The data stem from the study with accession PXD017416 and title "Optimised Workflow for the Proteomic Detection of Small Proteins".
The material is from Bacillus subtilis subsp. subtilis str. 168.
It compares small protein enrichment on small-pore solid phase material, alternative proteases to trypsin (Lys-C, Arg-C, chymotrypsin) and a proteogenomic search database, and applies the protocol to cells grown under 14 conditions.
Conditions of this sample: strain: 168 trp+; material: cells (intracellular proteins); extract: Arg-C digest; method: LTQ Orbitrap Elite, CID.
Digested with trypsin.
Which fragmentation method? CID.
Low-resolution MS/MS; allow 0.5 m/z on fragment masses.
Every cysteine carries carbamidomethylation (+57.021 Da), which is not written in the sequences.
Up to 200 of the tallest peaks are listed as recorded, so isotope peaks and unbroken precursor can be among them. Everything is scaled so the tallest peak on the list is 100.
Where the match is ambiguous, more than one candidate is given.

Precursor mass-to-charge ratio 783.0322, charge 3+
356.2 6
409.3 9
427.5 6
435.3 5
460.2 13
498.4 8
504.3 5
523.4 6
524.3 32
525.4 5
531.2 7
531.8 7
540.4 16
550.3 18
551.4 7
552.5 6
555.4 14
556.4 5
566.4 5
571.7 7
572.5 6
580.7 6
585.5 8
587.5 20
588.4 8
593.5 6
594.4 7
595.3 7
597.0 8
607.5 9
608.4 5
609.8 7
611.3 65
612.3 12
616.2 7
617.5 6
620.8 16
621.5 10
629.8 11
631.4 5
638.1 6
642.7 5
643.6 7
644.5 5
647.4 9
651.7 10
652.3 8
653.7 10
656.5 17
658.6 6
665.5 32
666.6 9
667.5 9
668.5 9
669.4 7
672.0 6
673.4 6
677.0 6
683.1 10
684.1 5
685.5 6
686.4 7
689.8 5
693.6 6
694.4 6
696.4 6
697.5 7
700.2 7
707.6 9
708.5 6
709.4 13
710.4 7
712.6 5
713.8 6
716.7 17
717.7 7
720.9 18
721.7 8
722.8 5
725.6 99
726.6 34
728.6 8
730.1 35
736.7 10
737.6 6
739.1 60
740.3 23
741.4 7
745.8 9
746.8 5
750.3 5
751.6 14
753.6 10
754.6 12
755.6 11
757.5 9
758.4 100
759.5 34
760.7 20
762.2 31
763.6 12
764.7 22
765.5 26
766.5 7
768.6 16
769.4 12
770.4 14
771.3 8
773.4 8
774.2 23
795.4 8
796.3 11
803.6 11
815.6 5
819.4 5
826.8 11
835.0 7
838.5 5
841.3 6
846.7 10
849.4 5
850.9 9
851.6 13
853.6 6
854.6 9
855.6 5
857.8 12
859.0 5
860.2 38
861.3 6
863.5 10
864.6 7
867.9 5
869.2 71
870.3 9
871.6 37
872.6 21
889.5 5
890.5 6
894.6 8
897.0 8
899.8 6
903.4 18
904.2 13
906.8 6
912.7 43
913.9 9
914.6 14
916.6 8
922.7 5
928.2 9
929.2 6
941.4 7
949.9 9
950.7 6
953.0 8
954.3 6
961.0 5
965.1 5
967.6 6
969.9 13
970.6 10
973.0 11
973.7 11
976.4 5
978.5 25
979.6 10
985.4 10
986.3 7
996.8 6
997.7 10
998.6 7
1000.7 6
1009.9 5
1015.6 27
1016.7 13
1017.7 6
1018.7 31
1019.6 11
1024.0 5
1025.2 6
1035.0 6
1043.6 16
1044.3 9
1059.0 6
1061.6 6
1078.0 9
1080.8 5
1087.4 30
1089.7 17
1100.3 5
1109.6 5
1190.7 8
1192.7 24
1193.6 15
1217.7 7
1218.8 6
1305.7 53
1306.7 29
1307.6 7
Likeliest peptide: RTTTPEEVGDTAAFLFSDM[+15.9949]SR, probability 99%
Modifications: oxidation on M19 | Formula: C99H155N27O37S | Mass error: -2.1 ppm | Backbone bonds with an ion: 11 of 20 | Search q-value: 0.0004 | Source protein: Enoyl-[acyl-carrier-protein] reductase [NADH] FabI (fabI, P54616) | Protein's organism: Bacillus subtilis | Order taken from the database: R1-E6, E7-V8, G9-A12
Peak labels: 409.3 [y3], 524.3 [y4], 525.4 [y4 isotope], 611.3 [y5], 612.3 [y5 isotope], 629.8 [b12++], 665.5 [b13++], 686.4 [b6], 730.1 [b14-H2O++], 739.1 [b14++], 758.4 [y6], 759.5 [y6 isotope], 795.4 [b15++], 860.2 [b16-H2O++], 869.2 [b16++], 871.6 [y7], 872.6 [y7 isotope], 912.7 [b17++], 914.6 [b8], 1018.7 [y8], 1019.6 [y8 isotope], 1043.6 [b19++], 1087.4 [b20++]